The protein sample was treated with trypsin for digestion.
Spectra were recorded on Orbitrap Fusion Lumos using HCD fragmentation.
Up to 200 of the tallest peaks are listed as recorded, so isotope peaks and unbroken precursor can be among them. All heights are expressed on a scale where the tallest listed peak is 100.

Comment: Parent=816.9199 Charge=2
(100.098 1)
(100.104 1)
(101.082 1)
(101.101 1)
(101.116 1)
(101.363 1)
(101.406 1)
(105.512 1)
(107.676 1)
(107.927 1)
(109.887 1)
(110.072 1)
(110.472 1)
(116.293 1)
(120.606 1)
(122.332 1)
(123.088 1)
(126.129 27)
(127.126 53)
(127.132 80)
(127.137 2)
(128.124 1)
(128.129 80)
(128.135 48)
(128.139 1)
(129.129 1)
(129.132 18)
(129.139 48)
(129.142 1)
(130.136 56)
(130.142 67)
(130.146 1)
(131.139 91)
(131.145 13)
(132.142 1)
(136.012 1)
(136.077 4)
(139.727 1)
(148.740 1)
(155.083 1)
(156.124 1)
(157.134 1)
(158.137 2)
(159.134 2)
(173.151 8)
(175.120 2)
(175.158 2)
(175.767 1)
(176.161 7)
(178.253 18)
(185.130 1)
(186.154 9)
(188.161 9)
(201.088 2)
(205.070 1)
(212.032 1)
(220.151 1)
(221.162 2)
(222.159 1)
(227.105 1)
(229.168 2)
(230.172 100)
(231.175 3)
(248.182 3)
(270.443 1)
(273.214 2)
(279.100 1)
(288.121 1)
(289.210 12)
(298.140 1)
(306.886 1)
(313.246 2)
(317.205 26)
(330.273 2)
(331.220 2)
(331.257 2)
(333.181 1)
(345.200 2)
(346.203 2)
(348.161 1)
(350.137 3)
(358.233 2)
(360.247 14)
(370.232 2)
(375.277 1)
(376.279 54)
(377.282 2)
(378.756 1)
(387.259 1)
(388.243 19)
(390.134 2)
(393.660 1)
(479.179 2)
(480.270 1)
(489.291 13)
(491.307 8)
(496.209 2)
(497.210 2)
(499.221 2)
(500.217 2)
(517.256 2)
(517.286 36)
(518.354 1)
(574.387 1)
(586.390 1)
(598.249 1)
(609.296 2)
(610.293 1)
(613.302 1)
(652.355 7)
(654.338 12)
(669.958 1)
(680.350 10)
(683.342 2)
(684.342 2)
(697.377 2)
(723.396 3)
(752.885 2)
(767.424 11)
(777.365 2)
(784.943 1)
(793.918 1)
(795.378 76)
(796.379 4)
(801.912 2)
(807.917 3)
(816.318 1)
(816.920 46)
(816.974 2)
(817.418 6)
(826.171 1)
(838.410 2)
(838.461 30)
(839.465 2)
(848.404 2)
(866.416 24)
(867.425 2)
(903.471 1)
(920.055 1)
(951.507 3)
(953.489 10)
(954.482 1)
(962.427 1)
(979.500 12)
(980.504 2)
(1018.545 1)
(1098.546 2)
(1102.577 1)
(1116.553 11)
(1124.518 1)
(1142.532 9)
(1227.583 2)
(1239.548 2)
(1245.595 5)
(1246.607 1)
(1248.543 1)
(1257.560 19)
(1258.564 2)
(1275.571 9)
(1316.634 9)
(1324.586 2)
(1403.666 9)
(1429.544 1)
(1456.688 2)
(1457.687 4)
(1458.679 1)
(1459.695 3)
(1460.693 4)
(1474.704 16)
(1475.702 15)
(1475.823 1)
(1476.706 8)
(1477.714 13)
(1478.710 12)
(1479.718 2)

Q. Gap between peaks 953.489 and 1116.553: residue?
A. The gap amounts to 163.064; the matching residue is tyrosine (Y) at residue mass 163.063.

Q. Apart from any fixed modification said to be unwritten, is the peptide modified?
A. Yes. Present: a TMT 6/10/11-plex tag on the N-terminus, dioxidation on M8 and a TMT 6/10/11-plex tag on K10.

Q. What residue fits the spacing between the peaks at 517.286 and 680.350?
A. The residue mass of tyrosine (Y) is 163.063, which matches the gap of 163.064.

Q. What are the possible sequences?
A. (+229.16)-SAEYDALM(+31.99)DK(+229.16)
Estimated confidence: probable

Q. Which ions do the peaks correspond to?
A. 230.172 (whole tag), 131.139 (reporter ion), 128.129 (reporter ion), 127.132 (reporter ion), 795.378 (b5), 130.142 (reporter ion), 130.136 (reporter ion), 376.279 (y1), 127.126 (reporter ion), 129.139 (reporter ion), 128.135 (reporter ion), 816.920 (precursor^2+), 517.286 (b3), 838.461 (y5), 126.129 (reporter ion), 317.205 (b1), 866.416 (b6), 1257.560 (b9), 388.243 (b2), 129.132 (reporter ion), 360.247 (a2), 131.145 (reporter ion), 489.291 (a3), 289.210 (a1), 979.500 (b7), 654.338 (y3), 1116.553 (y7), 767.424 (y4), 680.350 (b4), 953.489 (y6), 1142.532 (b8), 1316.634 (y9), 491.307 (y2), 652.355 (a4), 817.418 (precursor^2+ isotope), 1245.595 (y8), 796.379 (b5 isotope), 136.077 (immonium Y), 231.175 (whole tag isotope), 807.917 (precursor-18^2+), 951.507 (a7), 350.137 (int YDA), 370.232 (b2-18), 201.088 (int AE), 377.282 (y1 isotope), 1098.546 (y7-18), 1258.564 (b9 isotope), 479.179 (int AEYD), 848.404 (b6-18), 777.365 (b5-18), 839.465 (y5 isotope), 127.137 (reporter ion), 980.504 (b7 isotope), 1239.548 (b9-18), 867.425 (b6 isotope), 1227.583 (y8-18), 130.146 (reporter ion), 279.100 (int YD), 1246.607 (y8 isotope), 132.142 (reporter ion isotope), 348.161 (int ALM(+31.99)), 157.134 (int AL-28), 129.129 (reporter ion), 185.130 (int AL), 1124.518 (b8-18), 128.124 (reporter ion), 129.142 (reporter ion), 128.139 (reporter ion)

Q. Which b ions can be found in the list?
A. b1, b2, b3, b4, b5, b6, b7, b8 and b9.